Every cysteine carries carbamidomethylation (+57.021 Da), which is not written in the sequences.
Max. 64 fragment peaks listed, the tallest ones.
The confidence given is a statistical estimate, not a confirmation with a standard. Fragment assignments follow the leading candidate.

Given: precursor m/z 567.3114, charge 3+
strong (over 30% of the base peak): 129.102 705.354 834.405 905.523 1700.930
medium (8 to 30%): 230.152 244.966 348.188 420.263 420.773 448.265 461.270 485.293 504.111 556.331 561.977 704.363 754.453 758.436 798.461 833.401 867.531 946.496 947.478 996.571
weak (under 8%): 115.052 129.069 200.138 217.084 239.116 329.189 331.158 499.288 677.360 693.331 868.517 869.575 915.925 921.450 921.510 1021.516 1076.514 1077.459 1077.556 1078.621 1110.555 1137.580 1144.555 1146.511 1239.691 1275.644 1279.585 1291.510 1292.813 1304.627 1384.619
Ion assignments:
  129.102 y1-18
  200.138 b2
  331.158 y3-17
  348.188 y3
  461.270 y4
  704.363 y6
  754.453 b7
  833.401 y7
  867.531 b8
  946.496 y8
  996.571 b9
  1144.555 y10-18
  1275.644 y11
Interpretation: AKKPISEIENEINSK [confident, 99%]
Modifications: none
Theoretical neutral mass: 1698.9152 Da
Mass error: -1.7 ppm
Intensity explained: 29%
Observed mass: 1698.912 Da

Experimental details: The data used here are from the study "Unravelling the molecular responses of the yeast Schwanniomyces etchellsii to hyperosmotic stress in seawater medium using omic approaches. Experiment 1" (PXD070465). For digestion, trypsin was used. Data acquired on TripleTOF 6600+.